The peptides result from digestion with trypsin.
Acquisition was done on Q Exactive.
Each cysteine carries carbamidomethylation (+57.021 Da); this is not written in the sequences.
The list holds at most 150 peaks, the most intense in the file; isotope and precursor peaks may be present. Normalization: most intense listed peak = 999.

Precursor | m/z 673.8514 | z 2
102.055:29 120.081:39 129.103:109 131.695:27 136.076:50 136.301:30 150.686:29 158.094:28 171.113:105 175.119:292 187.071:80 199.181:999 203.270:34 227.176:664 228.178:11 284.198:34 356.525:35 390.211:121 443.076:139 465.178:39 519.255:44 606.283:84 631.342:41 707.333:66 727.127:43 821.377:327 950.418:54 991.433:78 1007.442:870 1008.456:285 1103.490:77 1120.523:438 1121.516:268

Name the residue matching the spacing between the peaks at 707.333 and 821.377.
The interval measures 114.044 and matches asparagine (N), residue mass 114.043.

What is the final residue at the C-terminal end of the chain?
R, arginine.

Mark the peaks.
m/z 175.119: y1
m/z 390.211: y3
m/z 519.255: y4
m/z 606.283: y5
m/z 707.333: y6
m/z 821.377: y7
m/z 950.418: y8
m/z 1007.442: y9
m/z 1120.523: y10
m/z 227.176: b2
m/z 158.094: y1-17
m/z 1103.490: y10-17
m/z 199.181: a2
m/z 171.113: int IG
m/z 187.071: int GE
m/z 284.198: int LIG
m/z 102.055: E immonium
m/z 228.178: b2 isotope

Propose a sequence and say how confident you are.
ILIGENTSETNR
Match probability: 99%
Alternatives: none close